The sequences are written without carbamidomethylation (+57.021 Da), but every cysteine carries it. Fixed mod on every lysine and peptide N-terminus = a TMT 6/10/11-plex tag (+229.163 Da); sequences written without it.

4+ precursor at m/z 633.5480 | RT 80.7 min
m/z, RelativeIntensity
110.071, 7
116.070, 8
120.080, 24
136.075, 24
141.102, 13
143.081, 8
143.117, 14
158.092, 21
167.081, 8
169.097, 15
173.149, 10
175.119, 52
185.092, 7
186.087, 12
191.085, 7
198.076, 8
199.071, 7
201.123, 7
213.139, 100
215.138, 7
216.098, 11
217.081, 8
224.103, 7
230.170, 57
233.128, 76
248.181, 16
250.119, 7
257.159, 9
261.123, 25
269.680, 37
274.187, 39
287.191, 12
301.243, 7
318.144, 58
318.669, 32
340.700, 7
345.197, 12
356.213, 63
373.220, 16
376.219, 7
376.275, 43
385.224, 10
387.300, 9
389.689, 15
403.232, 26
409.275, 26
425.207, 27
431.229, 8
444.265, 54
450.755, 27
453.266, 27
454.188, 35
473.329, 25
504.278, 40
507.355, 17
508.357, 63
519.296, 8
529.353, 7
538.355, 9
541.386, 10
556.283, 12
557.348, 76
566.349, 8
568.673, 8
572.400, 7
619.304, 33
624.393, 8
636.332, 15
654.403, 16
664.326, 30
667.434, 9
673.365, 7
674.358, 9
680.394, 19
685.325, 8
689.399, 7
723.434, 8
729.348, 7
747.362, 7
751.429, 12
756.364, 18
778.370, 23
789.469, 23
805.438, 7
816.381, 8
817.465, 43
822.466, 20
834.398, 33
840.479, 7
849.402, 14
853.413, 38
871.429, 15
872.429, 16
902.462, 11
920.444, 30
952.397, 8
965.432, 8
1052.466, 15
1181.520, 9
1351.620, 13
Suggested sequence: GS(ph)PLNAAPYGIESMSQDTEVR
Assignment confidence: 0.99
Competing matches: none in contention
Mods: phosphorylation on S2; Elemental formula: C101[13C]4H169N27[15N]O40PS; Calculated monoisotopic mass: 2530.1614 Da; Cleavages seen: 17 of 20; Protein match: Tyrosine-protein phosphatase non-receptor type 1 (PTPN1, P18031)
Annotated peaks: {"y1+": 175.119, "y2+": 274.187, "y3+": 403.232, "y4+": 504.278, "y5+": 619.304, "y6+": 747.362, "y7+": 834.398, "y8+": 965.432, "y9+": 1052.466, "y10+": 1181.520, "y12+": 1351.620, "b1+": 287.191, "b2+": 454.188, "b4+": 664.326, "b5+": 778.370, "b6+": 849.402, "b7+": 920.444, "y1-NH3+": 158.092, "y2-NH3+": 257.159, "y3-H2O+": 385.224, "y6-H2O+": 729.348, "y7-H2O+": 816.381, "b2-H3PO4+": 356.213, "b3-H3PO4+": 453.266, "b4-H3PO4+": 566.349, "b5-H3PO4+": 680.394, "b6-H3PO4+": 751.429, "b7-H3PO4+": 822.466, "a4+": 636.332, "internal PYG": 318.144, "internal PYGI": 431.229, "imm Y": 136.075, "whole tag": 230.170}

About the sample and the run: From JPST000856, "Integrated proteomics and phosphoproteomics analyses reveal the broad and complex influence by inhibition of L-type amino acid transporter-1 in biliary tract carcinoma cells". The biological source of the sample is Homo sapiens. Experimental condition: strain: HuCCT1; material: biliary tract cancer cells; extract: IMAC phosphopeptide enrichment. Protease used: trypsin. Spectra from Q Exactive.